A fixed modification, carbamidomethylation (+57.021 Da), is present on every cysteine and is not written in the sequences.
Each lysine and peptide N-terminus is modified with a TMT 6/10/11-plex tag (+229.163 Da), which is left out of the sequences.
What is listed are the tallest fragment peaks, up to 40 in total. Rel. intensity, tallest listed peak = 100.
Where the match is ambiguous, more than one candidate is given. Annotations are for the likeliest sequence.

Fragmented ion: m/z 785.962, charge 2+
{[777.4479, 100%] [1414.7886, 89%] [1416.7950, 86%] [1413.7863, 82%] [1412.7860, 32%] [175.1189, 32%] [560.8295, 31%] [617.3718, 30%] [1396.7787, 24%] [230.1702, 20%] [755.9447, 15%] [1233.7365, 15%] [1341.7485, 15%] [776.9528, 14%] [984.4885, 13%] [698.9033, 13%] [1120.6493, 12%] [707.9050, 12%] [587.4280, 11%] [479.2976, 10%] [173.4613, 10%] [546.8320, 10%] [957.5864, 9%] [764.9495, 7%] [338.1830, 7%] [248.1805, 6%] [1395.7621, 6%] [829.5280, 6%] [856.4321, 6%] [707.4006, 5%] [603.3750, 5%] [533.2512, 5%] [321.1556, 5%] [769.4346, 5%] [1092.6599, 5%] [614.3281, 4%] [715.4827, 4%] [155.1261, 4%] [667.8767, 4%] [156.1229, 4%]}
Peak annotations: y1 175.1189 | intact tag 230.1702 | y2-NH3 321.1556 | y2 338.1830 | b4²⁺ 479.2976 | b5²⁺ 560.8295 | b1 587.4280 | y4 614.3281 | b6²⁺ 617.3718 | b7²⁺ 698.9033 | b2 715.4827 | parent-H2O²⁺ 776.9528 | parent-NH3²⁺ 777.4479 | b3 829.5280 | y6 856.4321 | b4 957.5864 | y7 984.4885 | a5 1092.6599 | b5 1120.6493 | b6 1233.7365
Likeliest peptide: KQNQYIYR - 0.99
Modifications: only the fixed ones
Formula: C66[13C]8H117N17[15N]2O18
Theoretical neutral mass: 1569.9033 Da
Explained intensity: 45%
Bonds covered: 7 of 7
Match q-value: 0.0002
Protein: Nuclear pore membrane glycoprotein 210-like (NUP210L, Q5VU65)
Protein's organism: Homo sapiens
Observed mass: 1569.909 Da

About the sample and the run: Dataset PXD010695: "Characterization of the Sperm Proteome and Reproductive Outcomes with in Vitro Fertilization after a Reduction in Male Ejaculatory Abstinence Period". The sample comes from Homo sapiens. Proteins were digested with trypsin. Note that the data were acquired on Orbitrap Fusion with HCD fragmentation.